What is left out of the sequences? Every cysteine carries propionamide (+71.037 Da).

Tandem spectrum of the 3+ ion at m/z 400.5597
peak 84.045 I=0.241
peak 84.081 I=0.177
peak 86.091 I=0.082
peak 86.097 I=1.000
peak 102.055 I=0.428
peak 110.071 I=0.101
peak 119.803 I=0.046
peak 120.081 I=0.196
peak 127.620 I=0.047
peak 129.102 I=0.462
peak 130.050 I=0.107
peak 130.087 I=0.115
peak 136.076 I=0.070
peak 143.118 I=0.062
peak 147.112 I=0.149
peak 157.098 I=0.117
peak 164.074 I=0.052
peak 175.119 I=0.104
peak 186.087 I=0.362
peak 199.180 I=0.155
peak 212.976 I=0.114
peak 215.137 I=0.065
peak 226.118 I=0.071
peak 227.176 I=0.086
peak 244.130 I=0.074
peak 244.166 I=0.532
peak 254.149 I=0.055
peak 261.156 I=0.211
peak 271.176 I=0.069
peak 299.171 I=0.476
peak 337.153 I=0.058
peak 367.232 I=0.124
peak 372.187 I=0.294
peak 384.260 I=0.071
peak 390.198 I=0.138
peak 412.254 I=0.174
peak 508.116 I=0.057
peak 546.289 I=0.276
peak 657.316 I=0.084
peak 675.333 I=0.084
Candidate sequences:
1. ANLLLEGVENK, near certain
PTMs: none | Molecular formula: C52H90N14O18 | Mass error: +1.3 ppm | Intensity explained: 73% | Backbone bonds with an ion: 8 of 10 | Protein match: Long-chain-fatty-acid--CoA ligase (ACSL1, A0AAA9TPD6) | Protein positions: 277-287 | Measured neutral mass: 1198.657 Da
Assigned peaks:
- 147.11: y1 +K
- 261.16: y2 +N
- 390.20: y3 +E
- 546.29: y5 +GV
- 675.33: y6 +E
- 186.09: b2 +AN
- 299.17: b3 +L
- 412.25: b4 +L
- 129.10: y1-18
- 130.09: y1-17
- 244.13: y2-17
- 372.19: y3-18
- 657.32: y6-18
- 271.18: a3
- 384.26: a4
- 157.10: internal GV
- 199.18: internal LL-28
- 227.18: internal LL
- 84.05: imm E-18
- 84.08: imm K-17
- 86.10: imm L/I
- 102.06: imm E

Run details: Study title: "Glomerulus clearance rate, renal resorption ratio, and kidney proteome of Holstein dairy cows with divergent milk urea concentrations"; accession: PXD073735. Sample source (organism): Bos taurus. Enzyme used for proteolysis: trypsin. Spectra from Q Exactive HF.